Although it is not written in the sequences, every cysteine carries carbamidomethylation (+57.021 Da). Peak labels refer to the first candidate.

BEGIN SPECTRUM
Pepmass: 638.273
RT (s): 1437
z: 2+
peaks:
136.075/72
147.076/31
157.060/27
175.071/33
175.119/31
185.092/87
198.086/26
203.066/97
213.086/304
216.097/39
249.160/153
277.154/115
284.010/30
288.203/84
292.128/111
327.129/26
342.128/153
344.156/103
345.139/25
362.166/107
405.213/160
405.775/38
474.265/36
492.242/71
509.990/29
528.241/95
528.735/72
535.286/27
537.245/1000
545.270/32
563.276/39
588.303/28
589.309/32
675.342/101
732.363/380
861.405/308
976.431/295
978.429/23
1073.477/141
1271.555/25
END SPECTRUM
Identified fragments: 175.119 is y1 | 288.203 is y2 | 474.265 is y4 | 588.303 is y5 | 675.342 is y6 | 732.363 is y7 | 861.405 is y8 | 976.431 is y9 | 1073.477 is y10 | 537.245 is y10++ | 203.066 is b2 | 528.241 is y10-H2O++ | 528.735 is y10-NH3++ | 175.071 is a2 | 185.092 is int(DP-CO) | 213.086 is int(DP) | 342.128 is int(PDE)
Proposed peptide: SDPDEGSNGELR - 0.99
Elemental formula: C49H78N16O24 | Monoisotopic mass: 1274.5375 Da | Share of listed intensity explained: 71% | Backbone bonds with an ion: 9 of 11 | From protein: Protocadherin alpha-C2 (PCDHAC2, Q9Y5I4) | Protein's organism: Homo sapiens | Precursor neutral mass: 1274.531 Da | Order not shown by the fragments: S1-D2, G9-E10

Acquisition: organism=Homo sapiens. These are HCD spectra.